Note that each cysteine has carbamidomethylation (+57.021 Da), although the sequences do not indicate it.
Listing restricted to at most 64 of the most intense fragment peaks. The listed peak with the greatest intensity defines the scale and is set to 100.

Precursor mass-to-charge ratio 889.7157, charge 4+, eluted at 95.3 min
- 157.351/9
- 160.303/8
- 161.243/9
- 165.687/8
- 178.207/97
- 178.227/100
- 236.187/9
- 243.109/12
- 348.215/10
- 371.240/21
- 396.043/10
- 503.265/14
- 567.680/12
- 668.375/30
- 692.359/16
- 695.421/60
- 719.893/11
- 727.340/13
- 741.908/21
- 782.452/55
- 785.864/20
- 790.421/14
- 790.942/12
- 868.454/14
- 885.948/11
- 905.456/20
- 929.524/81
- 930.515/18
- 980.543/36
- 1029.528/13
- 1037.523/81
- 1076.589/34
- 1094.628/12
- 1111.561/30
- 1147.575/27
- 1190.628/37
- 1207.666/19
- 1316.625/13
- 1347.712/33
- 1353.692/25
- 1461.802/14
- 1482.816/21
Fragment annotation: 790.421 = y7, 905.456 = y8, 1147.575 = y9, 1347.712 = y11, 1037.523 = y17 2+, 980.543 = b9, 1207.666 = b11, 668.375 = b12 2+, 1482.816 = b13, 741.908 = b13 2+, 1076.589 = b10-NH3, 503.265 = internal LNQF, 727.340 = internal PCENLL
Peptide: LSQERPGVLLNQFPCENLLTVK[GG]DCLASIAR
Probability: 90%
Runners-up: -
Modified residues: a diglycine remnant of ubiquitin on K22
Precursor mass error: -0.0 ppm
Explained intensity: 33%
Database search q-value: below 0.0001
Residues whose order the peaks leave open: L1-L9, L10-N11, P14-L19, T20-V21, C24-R30

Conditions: In terms of species, the sample is from Homo sapiens. The study maps ubiquitylation sites in the ubiquitin ligase mysterin by ubiquitin remnant (K-ε-GG) profiling. HEK293T cells transiently expressed FLAG-tagged wild-type mysterin or its RING finger, RZ finger, ATPase, or combined mutants, or an empty mock control, each in duplicate. The sample: strain: HEK293T; material: cells; genotype: mysterin ATPase mutant (K2426A/K2775A) overexpression; extract: K-ε-GG ubiquitin remnant peptide enrichment. Protease: trypsin. Acquisition: HCD on Orbitrap Fusion Lumos.